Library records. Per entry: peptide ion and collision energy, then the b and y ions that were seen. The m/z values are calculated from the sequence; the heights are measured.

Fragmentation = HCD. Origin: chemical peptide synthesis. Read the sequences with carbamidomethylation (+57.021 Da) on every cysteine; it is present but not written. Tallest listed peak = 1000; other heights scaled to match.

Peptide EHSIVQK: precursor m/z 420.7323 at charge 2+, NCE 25
<peaks>
574.356 : 1000 y5;
356.211 : 580 y6++;
267.109 : 550 b2;
147.113 : 360 y1;
374.240 : 290 y3;
275.171 : 190 y2;
566.293 : 180 b5;
487.324 : 160 y4;
354.141 : 100 b3;
467.225 : 100 b4;
694.352 : 100 b6;
711.415 : 20 y6
</peaks>

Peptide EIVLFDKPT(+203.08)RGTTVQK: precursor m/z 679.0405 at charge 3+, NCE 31
<peaks>
243.134 : 1000 b2;
790.918 : 650 y12++;
847.460 : 630 y13++;
896.994 : 610 y14++;
659.870 : 530 y10++;
342.202 : 490 b3;
717.382 : 310 b6;
147.113 : 260 y1;
595.822 : 220 y9++;
275.171 : 170 y2;
1190.638 : 170 y9;
455.286 : 150 b4;
880.975 : 80 b14++
</peaks>

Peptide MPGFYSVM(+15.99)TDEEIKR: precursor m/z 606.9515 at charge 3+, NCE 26
<peaks>
844.403 : 1000 y14++;
795.877 : 562 y13++;
693.832 : 351 y11++;
612.300 : 175 y10++;
890.458 : 158 y7;
519.250 : 105 y8++;
674.383 : 105 y5;
767.366 : 105 y12++;
229.101 : 88 b2;
789.410 : 88 y6;
175.119 : 70 y1;
337.695 : 70 y5++;
782.354 : 70 b7;
1037.493 : 70 y8;
416.298 : 53 y3;
433.190 : 53 b4;
445.733 : 53 y7++;
545.341 : 53 y4;
568.784 : 53 y9++;
286.122 : 35 b3;
303.214 : 35 y2;
596.254 : 35 b5;
683.286 : 35 b6;
929.390 : 35 b8;
1223.594 : 35 y10;
395.209 : 18 y6++;
1145.464 : 18 b10
</peaks>

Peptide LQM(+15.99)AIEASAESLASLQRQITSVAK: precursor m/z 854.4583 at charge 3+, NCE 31
<peaks>
995.034 : 1000 y19++;
242.150 : 879 b2;
930.513 : 621 y18++;
1087.095 : 517 y21++;
894.994 : 466 y17++;
1051.576 : 448 y20++;
1160.612 : 379 y22++;
460.222 : 345 b4;
389.185 : 328 b3;
218.150 : 310 y2;
147.113 : 224 y1;
404.250 : 190 y4;
505.298 : 155 y5;
751.438 : 155 y14++;
851.478 : 155 y16++;
1230.716 : 155 y11;
1301.754 : 138 y12;
573.307 : 103 b5;
1030.600 : 86 y9;
317.218 : 69 y3;
815.960 : 69 y15++;
1501.870 : 52 y14;
651.380 : 34 y12++;
702.349 : 34 b6;
1079.562 : 34 b20++;
1414.838 : 34 y13;
1788.981 : 34 y17;
618.382 : 17 y6
</peaks>